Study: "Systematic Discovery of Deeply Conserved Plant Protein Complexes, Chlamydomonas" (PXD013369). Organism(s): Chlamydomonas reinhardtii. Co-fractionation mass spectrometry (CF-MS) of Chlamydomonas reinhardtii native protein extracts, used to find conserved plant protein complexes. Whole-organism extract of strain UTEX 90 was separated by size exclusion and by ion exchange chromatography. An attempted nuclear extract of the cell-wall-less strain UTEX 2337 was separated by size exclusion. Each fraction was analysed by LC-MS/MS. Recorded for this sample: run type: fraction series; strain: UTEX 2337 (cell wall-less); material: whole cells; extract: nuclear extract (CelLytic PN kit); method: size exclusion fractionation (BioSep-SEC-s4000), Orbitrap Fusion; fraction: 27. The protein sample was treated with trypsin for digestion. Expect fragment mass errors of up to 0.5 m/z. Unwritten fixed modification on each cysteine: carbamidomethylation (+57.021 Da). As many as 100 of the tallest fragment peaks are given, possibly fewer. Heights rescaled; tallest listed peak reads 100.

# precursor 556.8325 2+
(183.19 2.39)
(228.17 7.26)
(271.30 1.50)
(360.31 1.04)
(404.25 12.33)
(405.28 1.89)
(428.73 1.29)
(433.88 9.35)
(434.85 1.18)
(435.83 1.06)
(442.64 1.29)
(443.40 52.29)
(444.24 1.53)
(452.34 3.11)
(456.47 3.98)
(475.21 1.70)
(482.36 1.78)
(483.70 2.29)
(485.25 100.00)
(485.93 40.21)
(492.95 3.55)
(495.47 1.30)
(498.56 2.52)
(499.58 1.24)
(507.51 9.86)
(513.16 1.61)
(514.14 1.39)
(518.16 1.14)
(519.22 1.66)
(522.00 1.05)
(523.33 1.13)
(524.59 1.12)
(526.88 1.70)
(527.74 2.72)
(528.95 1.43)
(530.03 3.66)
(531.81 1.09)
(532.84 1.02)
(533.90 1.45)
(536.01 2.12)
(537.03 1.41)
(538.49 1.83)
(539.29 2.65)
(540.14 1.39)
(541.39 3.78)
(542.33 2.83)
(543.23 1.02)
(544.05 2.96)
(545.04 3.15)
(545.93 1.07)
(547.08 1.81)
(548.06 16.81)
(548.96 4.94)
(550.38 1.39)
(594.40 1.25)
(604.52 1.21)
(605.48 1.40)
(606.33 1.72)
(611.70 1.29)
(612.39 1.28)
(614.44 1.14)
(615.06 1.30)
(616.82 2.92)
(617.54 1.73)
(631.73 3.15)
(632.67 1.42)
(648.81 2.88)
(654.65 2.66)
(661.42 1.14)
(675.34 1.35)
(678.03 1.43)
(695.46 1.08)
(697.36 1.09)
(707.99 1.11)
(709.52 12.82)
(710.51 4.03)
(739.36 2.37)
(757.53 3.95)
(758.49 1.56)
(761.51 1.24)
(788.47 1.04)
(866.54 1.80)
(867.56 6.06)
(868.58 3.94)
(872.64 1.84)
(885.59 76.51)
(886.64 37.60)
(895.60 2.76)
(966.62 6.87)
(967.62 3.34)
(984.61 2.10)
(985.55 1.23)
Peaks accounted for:
- 404.25: y3
- 885.59: y7
- 443.40: y7++
- 507.51: y8++
- 228.17: b2
- 709.52: b6
- 895.60: b7
- 966.62: b8
- 548.06: precursor-H2O++
- 405.28: y3 M+1
- 710.51: b6 M+1
- 886.64: y7 M+1
- 967.62: b8 M+1
Putative IDs:
- VKPIRDWAK [0.99]
Elemental formula: C52H85N15O12
Matched intensity: 45%
Bonds covered: 5 of 8
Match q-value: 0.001
Protein: Uncharacterized protein (CHLRE_07g313450v5, A0A2K3DII2)
Position in protein: 411-419
Measured neutral mass: 1111.650 Da
Order not fixed by the main ion series: P3-D6